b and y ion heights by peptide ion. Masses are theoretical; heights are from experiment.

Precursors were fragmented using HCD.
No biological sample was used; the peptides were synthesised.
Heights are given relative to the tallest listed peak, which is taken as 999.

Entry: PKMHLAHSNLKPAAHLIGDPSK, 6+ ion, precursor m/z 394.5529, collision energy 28
mz=147.113 ab=252 ann=y1
mz=166.102 ab=269 ann=y3^2+
mz=226.155 ab=137 ann=b2
mz=234.145 ab=425 ann=y2
mz=247.631 ab=37 ann=b4^2+
mz=272.483 ab=49 ann=b7^3+
mz=304.173 ab=62 ann=b5^2+
mz=331.198 ab=999 ann=y3
mz=339.508 ab=47 ann=b9^3+
mz=357.195 ab=57 ann=b3
mz=369.205 ab=33 ann=y11^3+
mz=377.203 ab=96 ann=b10^3+
mz=408.221 ab=105 ann=b7^2+
mz=419.901 ab=38 ann=b11^3+
mz=446.225 ab=25 ann=y4
mz=451.737 ab=73 ann=b8^2+
mz=469.259 ab=27 ann=y9^2+
mz=494.254 ab=56 ann=b4
mz=499.610 ab=166 ann=b14^3+
mz=503.246 ab=282 ann=y5
mz=508.758 ab=321 ann=b9^2+
mz=545.296 ab=980 ann=b15^3+
mz=553.304 ab=65 ann=y11^2+
mz=562.309 ab=30 ann=y16^3+
mz=565.300 ab=229 ann=b10^2+
mz=582.991 ab=198 ann=b16^3+
mz=616.330 ab=62 ann=y6
mz=629.348 ab=45 ann=b11^2+
mz=678.376 ab=88 ann=b6
mz=729.414 ab=32 ann=y7

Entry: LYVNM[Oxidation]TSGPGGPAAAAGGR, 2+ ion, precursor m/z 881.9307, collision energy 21
mz=175.119 ab=134 ann=y1
mz=232.140 ab=148 ann=y2
mz=277.155 ab=282 ann=b2
mz=289.162 ab=583 ann=y3
mz=360.199 ab=474 ann=y4
mz=376.223 ab=109 ann=b3
mz=431.236 ab=509 ann=y5
mz=490.266 ab=99 ann=b4
mz=502.273 ab=264 ann=y6
mz=573.310 ab=56 ann=y7
mz=637.301 ab=281 ann=y15^2+
mz=637.301 ab=281 ann=b5
mz=670.363 ab=412 ann=y8
mz=694.323 ab=980 ann=y16^2+
mz=727.385 ab=287 ann=y9
mz=738.349 ab=221 ann=b6
mz=743.857 ab=999 ann=y17^2+
mz=784.406 ab=71 ann=y10
mz=825.381 ab=366 ann=b7
mz=825.389 ab=366 ann=y18^2+
mz=938.480 ab=867 ann=y12
mz=1025.512 ab=650 ann=y13
mz=1036.477 ab=100 ann=b10
mz=1093.498 ab=130 ann=b11
mz=1126.560 ab=421 ann=y14
mz=1261.588 ab=101 ann=b13
mz=1273.595 ab=159 ann=y15
mz=1332.625 ab=172 ann=b14
mz=1387.638 ab=159 ann=y16
mz=1403.662 ab=185 ann=b15
mz=1474.699 ab=149 ann=b16

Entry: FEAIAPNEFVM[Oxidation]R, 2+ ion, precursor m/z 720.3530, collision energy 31
mz=175.119 ab=328 ann=y1
mz=277.118 ab=563 ann=b2
mz=348.155 ab=796 ann=b3
mz=454.718 ab=176 ann=y7^2+
mz=490.237 ab=147 ann=y8^2+
mz=532.277 ab=110 ann=b5
mz=582.298 ab=94 ann=y10^2+
mz=908.429 ab=999 ann=y7
mz=979.467 ab=573 ann=y8
mz=1092.551 ab=221 ann=y9
mz=1163.588 ab=195 ann=y10

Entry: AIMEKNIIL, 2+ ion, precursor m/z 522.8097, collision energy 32
mz=132.102 ab=447 ann=y1
mz=185.128 ab=363 ann=b2
mz=245.186 ab=203 ann=y2
mz=316.169 ab=52 ann=b3
mz=365.229 ab=41 ann=y6^2+
mz=400.720 ab=40 ann=b7^2+
mz=445.212 ab=109 ann=b4
mz=457.262 ab=35 ann=b8^2+
mz=573.307 ab=250 ann=b5
mz=600.408 ab=69 ann=y5
mz=687.349 ab=686 ann=b6
mz=800.433 ab=999 ann=b7
mz=860.491 ab=157 ann=y7
mz=913.518 ab=120 ann=b8